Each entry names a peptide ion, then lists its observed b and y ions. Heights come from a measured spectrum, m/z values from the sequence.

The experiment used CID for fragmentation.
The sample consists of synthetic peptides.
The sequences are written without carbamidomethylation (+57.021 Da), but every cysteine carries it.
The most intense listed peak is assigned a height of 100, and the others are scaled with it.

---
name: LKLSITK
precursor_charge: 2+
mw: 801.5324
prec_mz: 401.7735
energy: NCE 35
msms:
- x: 147.11
  ab: 2
  ion: "y1"
- x: 242.19
  ab: 18
  ion: "b2"
- x: 248.16
  ab: 3
  ion: "y2"
- x: 345.23
  ab: 17
  ion: "y6^2"
- x: 355.27
  ab: 4
  ion: "b3"
- x: 361.24
  ab: 2
  ion: "y3"
- x: 448.28
  ab: 12
  ion: "y4"
- x: 555.39
  ab: 2
  ion: "b5"
- x: 561.36
  ab: 100
  ion: "y5"
- x: 656.43
  ab: 4
  ion: "b6"
- x: 689.46
  ab: 7
  ion: "y6"

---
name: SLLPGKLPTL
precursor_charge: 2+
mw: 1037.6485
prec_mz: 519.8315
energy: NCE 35
msms:
- x: 201.12
  ab: 20
  ion: "b2"
- x: 314.21
  ab: 42
  ion: "b3"
- x: 314.71
  ab: 6
  ion: "y6^2"
- x: 330.20
  ab: 3
  ion: "y3"
- x: 355.23
  ab: 1
  ion: "b7^2"
- x: 363.23
  ab: 27
  ion: "y7^2"
- x: 411.26
  ab: 3
  ion: "b4"
- x: 419.77
  ab: 43
  ion: "y8^2"
- x: 443.29
  ab: 3
  ion: "y4"
- x: 454.28
  ab: 17
  ion: "b9^2"
- x: 468.28
  ab: 2
  ion: "b5"
- x: 476.32
  ab: 8
  ion: "y9^2"
- x: 628.40
  ab: 3
  ion: "y6"
- x: 709.46
  ab: 3
  ion: "b7"
- x: 725.46
  ab: 100
  ion: "y7"
- x: 838.54
  ab: 5
  ion: "y8"
- x: 907.56
  ab: 3
  ion: "b9"

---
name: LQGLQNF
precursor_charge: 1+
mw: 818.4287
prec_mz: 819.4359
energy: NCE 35
msms:
- x: 242.15
  ab: 8
  ion: "b2"
- x: 280.13
  ab: 2
  ion: "y2"
- x: 299.17
  ab: 33
  ion: "b3"
- x: 408.19
  ab: 49
  ion: "y3"
- x: 412.26
  ab: 31
  ion: "b4"
- x: 521.27
  ab: 8
  ion: "y4"
- x: 540.31
  ab: 69
  ion: "b5"
- x: 578.29
  ab: 46
  ion: "y5"
- x: 654.36
  ab: 100
  ion: "b6"
- x: 706.35
  ab: 12
  ion: "y6"

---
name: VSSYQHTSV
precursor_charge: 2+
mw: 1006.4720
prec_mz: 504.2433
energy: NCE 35
msms:
- x: 187.11
  ab: 19
  ion: "b2"
- x: 205.12
  ab: 10
  ion: "y2"
- x: 274.14
  ab: 1
  ion: "b3"
- x: 306.17
  ab: 3
  ion: "y3"
- x: 402.19
  ab: 100
  ion: "b7^2"
- x: 411.19
  ab: 14
  ion: "y7^2"
- x: 437.20
  ab: 16
  ion: "b4"
- x: 443.22
  ab: 13
  ion: "y4"
- x: 445.70
  ab: 36
  ion: "b8^2"
- x: 454.71
  ab: 14
  ion: "y8^2"
- x: 565.26
  ab: 4
  ion: "b5"
- x: 571.28
  ab: 11
  ion: "y5"
- x: 702.32
  ab: 5
  ion: "b6"
- x: 734.35
  ab: 13
  ion: "y6"
- x: 803.37
  ab: 17
  ion: "b7"
- x: 821.38
  ab: 63
  ion: "y7"
- x: 890.40
  ab: 10
  ion: "b8"
- x: 908.41
  ab: 18
  ion: "y8"